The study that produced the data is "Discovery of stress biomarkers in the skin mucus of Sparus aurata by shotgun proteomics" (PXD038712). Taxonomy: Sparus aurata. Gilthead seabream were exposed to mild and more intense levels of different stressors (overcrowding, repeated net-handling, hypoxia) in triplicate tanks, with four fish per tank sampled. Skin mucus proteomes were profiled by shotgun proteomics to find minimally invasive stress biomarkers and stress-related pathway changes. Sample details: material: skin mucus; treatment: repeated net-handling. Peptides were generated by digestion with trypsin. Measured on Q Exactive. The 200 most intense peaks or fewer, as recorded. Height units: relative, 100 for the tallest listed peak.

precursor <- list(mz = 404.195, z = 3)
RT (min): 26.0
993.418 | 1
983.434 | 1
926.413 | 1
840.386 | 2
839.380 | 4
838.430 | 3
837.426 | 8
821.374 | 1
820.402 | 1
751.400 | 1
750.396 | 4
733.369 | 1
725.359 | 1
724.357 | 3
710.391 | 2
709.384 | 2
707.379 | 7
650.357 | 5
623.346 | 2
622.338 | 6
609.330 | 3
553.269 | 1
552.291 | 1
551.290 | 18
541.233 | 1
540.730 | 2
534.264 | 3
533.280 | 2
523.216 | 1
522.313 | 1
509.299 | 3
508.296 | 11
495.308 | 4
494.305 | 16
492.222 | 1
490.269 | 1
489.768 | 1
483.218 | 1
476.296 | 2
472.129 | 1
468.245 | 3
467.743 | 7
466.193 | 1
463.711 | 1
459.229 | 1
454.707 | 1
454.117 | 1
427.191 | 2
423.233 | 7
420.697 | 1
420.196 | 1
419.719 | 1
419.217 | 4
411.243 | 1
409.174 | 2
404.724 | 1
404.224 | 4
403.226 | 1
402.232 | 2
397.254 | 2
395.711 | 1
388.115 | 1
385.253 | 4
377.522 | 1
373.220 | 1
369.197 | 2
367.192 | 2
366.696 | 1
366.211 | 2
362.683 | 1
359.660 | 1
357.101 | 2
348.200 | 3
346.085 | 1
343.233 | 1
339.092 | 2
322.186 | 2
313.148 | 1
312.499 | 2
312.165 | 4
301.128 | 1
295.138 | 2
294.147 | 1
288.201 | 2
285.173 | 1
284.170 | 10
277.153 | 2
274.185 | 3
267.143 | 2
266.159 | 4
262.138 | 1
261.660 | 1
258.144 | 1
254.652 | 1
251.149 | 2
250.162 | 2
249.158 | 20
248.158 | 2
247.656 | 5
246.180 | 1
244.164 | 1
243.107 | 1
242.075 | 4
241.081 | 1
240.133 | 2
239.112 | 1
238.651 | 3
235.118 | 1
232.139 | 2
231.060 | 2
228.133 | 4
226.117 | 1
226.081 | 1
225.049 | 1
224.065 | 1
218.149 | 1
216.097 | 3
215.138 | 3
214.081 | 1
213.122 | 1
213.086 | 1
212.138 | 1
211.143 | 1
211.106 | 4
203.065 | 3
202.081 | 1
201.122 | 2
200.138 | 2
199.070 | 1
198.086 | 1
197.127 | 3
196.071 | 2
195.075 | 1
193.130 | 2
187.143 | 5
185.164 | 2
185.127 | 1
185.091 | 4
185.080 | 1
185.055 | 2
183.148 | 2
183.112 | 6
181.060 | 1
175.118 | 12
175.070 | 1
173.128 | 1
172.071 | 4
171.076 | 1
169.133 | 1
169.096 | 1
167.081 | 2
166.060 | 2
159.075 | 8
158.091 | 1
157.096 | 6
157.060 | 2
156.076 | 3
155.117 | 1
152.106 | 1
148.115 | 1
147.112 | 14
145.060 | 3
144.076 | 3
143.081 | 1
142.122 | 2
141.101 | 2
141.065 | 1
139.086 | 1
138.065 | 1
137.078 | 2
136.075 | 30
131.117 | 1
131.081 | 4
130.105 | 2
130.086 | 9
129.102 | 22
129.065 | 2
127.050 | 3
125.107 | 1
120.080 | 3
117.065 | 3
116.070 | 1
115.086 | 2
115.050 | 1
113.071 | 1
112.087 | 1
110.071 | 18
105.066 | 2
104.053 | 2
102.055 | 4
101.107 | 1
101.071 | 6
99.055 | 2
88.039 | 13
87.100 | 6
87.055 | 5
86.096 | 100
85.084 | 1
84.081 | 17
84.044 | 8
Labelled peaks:
| m/z | ion |
|---|---|
| 86.096 | imm(L/I) |
| 129.102 | y1-H2O |
| 110.071 | imm(H) |
| 84.081 | imm(K-NH3) |
| 494.305 | y4 |
| 147.112 | y1 |
| 88.039 | imm(D) |
| 284.170 | y2 |
| 130.086 | y1-NH3 |
| 87.100 | imm(L/I) 13C |
| 87.055 | imm(N) |
| 247.656 | y4++ |
| 266.159 | y2-H2O |
| 211.106 | b2-NH3 |
| 495.308 | y4 13C |
| 228.133 | b2 |
| 839.380 | y7 |
| 724.357 | y6 |
| 348.200 | int PLH |
| 609.330 | y5 |
| 200.138 | a2 |
| 397.254 | y3 |
| 476.296 | y4-H2O |
| 267.143 | b3-H2O |
| 840.386 | y7 13C |
| 540.730 | y10-NH3++ |
| 130.105 | y1-H2O 13C |
| 248.158 | y4++ 13C |
| 420.196 | y7++ |
| 541.233 | y10-NH3++ 13C |
| 483.218 | y9-H2O++ |
| 346.085 | int DDD |
| 725.359 | y6 13C |
| 463.711 | y8++ |
| 285.173 | y2 13C |
| 926.413 | y8 |
| 492.222 | y9++ |
| 821.374 | y7-H2O |
| 101.107 | imm(K) |
| 454.707 | y8-H2O++ |
| 983.434 | y9 |
| 362.683 | y6++ |
| 85.084 | imm(K-NH3) 13C |
| 420.697 | y7++ 13C |
| 148.115 | y1 13C |
Ranking:
1) LNGSDDDPLHK | high
PTMs: none | Share of listed intensity explained: 42% | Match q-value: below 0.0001 | Protein: dipeptidyl-peptidase IV (DPP9, A0A671VDL2) | Position in protein: 646-656 | Protein's organism: Sparus aurata | Stretches of unproven order: L1-N2
Likely interfering peptide: YIPSQNPHVR (3+, m/z 404.21): y1 175.118, y2 274.185, b2 277.153, y3 411.243, y4 508.296, y5 622.338, y6 750.396, y7 837.426